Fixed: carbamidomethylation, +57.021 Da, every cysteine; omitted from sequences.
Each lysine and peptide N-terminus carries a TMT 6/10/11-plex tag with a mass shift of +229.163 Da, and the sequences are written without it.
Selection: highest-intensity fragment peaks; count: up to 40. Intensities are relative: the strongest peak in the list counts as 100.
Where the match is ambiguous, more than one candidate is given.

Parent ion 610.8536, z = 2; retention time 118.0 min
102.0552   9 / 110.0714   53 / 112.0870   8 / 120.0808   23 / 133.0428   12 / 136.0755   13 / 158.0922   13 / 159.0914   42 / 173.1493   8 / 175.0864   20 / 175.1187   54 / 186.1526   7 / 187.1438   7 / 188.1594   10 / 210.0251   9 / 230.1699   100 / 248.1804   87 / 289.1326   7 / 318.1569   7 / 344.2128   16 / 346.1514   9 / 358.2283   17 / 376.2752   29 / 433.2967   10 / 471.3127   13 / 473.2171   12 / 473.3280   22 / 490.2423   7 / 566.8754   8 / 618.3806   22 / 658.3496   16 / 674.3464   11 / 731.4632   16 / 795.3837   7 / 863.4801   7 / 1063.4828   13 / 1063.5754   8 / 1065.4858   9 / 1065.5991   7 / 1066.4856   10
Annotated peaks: {"112.0870": "imm R-NH3", "120.0808": "imm F", "158.0922": "y1-NH3", "175.1187": "y1", "230.1699": "cleaved tag", "289.1326": "y2-NH3", "358.2283": "b1", "471.3127": "b2", "473.2171": "y4-NH3", "490.2423": "y4", "618.3806": "b3", "731.4632": "b4", "863.4801": "y7"}
Best candidate: QLFLPSMR
Posterior probability: 99%
Mods: only the fixed ones
Formula: C53[13C]4H94N13[15N]O13S
Theoretical neutral mass: 1219.6950 Da
Precursor mass error: -1.9 ppm
Share of listed intensity explained: 39%
Bonds covered: 5 of 7
From protein: Guanine nucleotide exchange factor MSS4 (Rabif, Q91X96)
Residues: 42-49
Organism: Mus musculus
Order not fixed by the main ion series: P5-M7

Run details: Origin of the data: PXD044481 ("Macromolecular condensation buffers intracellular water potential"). Source organism: Mus musculus. Sample details: material: primary lung fibroblasts; tmt channels: control, hypoosmotic, hyperosmotic, low temperature, high temperature (duplicates) mixed in one run. Digest: trypsin. Spectra were recorded on Q Exactive using HCD fragmentation.